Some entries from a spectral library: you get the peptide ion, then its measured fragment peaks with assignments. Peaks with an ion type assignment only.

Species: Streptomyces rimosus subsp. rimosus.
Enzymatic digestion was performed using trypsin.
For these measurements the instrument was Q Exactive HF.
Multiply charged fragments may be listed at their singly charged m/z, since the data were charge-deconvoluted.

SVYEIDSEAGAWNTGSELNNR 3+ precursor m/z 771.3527
x 159.0909 ab 65 ion immonium W
x 159.1121 ab 49 ion a2
x 175.1196 ab 11 ion y1
x 187.1071 ab 22 ion b2
x 199.0721 ab 5 ion int. SE-H2O
x 216.0984 ab 7 ion int. NT
x 217.0823 ab 10 ion int. SE
x 265.1191 ab 22 ion int. YE-CO
x 289.1624 ab 7 ion y2
x 293.1140 ab 50 ion int. YE
x 301.1296 ab 7 ion int. WN
x 350.1723 ab 16 ion b3
x 386.1816 ab 9 ion y3-NH3
x 403.1486 ab 5 ion int. DSEA
x 403.2047 ab 22 ion y3
x 406.1979 ab 6 ion int. YEI
x 451.2192 ab 5 ion a4
x 461.2052 ab 7 ion b4-H2O
x 479.2149 ab 24 ion b4
x 516.2916 ab 32 ion y4
x 521.2267 ab 10 ion int. YEID
x 645.3363 ab 20 ion y5
x 732.3652 ab 34 ion y6
x 789.3871 ab 100 ion y7
x 872.4220 ab 15 ion y8-H2O
x 890.4346 ab 67 ion y8
x 986.4664 ab 28 ion y9-H2O
x 987.4553 ab 35 ion y9-NH3
x 1004.4786 ab 73 ion y9
x 1172.5375 ab 33 ion y10-H2O
x 1190.5591 ab 33 ion y10
x 1244.5742 ab 5 ion y11-NH3
x 1261.5942 ab 6 ion y11
x 1300.6086 ab 6 ion y12-H2O
x 1301.5920 ab 15 ion y12-NH3
x 1318.6183 ab 17 ion y12
x 1372.6368 ab 7 ion y13-NH3
x 1389.6620 ab 8 ion y13
Posterior probability: 99%